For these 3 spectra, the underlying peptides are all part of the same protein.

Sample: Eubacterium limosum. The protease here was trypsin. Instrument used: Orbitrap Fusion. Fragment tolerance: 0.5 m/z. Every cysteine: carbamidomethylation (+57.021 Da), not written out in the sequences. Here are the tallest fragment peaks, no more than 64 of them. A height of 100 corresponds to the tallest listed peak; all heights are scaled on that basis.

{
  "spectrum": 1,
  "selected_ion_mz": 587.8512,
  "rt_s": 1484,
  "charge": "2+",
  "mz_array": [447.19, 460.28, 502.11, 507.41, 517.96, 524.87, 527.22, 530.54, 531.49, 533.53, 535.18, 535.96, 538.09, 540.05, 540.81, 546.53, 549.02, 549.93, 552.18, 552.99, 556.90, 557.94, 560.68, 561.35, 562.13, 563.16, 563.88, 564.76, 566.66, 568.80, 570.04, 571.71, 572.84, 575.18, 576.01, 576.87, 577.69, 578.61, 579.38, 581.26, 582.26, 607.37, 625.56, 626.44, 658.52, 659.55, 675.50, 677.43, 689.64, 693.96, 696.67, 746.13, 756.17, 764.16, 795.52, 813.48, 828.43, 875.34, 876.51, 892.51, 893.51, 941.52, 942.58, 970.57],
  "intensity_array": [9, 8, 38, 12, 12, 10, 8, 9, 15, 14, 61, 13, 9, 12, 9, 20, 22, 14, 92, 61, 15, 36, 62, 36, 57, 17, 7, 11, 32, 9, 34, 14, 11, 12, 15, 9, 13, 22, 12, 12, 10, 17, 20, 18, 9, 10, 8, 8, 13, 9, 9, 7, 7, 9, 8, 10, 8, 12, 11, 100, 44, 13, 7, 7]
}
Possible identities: {"GPQPHVVLLSK": "confident"}
Interpreted peaks: 892.51 is y8+; 893.51 is y8+ 13C; 941.52 is b9+; 658.52 is y6+; 795.52 is y7+; 828.43 is b8+; 460.28 is y4+; 942.58 is b9+ 13C

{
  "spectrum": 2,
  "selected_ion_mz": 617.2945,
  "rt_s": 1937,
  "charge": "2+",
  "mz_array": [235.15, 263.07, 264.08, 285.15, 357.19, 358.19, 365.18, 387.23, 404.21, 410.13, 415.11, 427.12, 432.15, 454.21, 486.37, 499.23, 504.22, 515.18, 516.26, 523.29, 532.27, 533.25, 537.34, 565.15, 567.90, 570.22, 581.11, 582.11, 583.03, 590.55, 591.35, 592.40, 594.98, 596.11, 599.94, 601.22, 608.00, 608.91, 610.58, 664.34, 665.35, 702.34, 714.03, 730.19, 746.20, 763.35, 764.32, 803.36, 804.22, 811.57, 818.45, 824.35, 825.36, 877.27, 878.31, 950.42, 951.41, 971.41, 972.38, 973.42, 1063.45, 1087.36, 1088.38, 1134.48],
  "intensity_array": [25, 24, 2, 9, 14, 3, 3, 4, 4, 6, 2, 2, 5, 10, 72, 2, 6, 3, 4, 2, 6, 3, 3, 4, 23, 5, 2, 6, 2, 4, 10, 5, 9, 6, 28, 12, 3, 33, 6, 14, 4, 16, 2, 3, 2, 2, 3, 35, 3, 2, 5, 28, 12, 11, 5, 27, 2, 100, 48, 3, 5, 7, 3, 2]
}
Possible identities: {"VYFCCFPLK": "confident"}
Interpreted peaks: 971.41 is y7+; 486.37 is y7++; 972.38 is y7+ 13C; 824.35 is y6+; 235.15 is a2+; 263.07 is b2+; 567.90 is y8++; 357.19 is y3+; 664.34 is y5+; 825.36 is y6+ 13C; 877.27 is b6+; 1087.36 is b8+; 504.22 is y4+; 410.13 is b3+; 878.31 is b6+ 13C; 570.22 is b4+; 665.35 is y5+ 13C; 730.19 is b5+; 1088.38 is b8+ 13C; 358.19 is y3+ 13C; 1134.48 is y8+

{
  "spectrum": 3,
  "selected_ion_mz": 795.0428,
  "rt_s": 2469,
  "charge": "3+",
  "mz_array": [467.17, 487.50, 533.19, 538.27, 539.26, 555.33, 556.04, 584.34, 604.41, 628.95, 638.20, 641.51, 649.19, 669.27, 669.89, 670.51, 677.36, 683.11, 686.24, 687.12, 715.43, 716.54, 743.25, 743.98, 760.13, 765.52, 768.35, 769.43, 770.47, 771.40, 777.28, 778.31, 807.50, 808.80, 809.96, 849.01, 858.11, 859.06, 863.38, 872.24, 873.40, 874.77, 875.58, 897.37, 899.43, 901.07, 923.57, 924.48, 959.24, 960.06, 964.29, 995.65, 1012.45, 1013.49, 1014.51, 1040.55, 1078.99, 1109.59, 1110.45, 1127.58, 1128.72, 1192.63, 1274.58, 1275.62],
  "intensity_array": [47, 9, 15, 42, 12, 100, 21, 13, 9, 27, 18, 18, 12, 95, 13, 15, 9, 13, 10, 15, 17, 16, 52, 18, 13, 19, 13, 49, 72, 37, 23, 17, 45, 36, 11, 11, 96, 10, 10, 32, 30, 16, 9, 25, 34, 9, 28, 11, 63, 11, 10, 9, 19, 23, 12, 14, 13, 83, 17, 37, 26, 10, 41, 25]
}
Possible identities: {"EVWLLEEIDFPDEVMAYER": "confident"}
Interpreted peaks: 555.33 is y9++; 858.11 is b14++; 669.27 is y5+; 1109.59 is y9+; 770.47 is b6+; 959.24 is b16++; 743.25 is y12++; 467.17 is y3+; 807.50 is y13++; 538.27 is y4+; 1274.58 is b10+; 1127.58 is b9+ or y18++; 771.40 is b6+ 13C; 808.80 is b13++; 899.43 is b7+; 872.24 is y14++; 923.57 is b15++; 628.95 is y10++ or b10-H2O++; 1275.62 is b10+ 13C; 897.37 is y7+; 1012.45 is y8+; 743.98 is b12++; 1110.45 is y9+ 13C; 1040.55 is b17++; 768.35 is y6+; 539.26 is y4+ 13C; 849.01 is b14-H2O++; 686.24 is y11++ or b11++; 677.36 is b11-H2O++ or y11-H2O++

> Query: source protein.
Cyclase family protein (B2M23_14780, A0AAC9QVV9).

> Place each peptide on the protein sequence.
GPQPHVVLLSK (167-177), EVWLLEEIDFPDEVMAYER (178-196), VYFCCFPLK (197-205).

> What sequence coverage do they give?
Of 220 residues, they cover 39 (18%).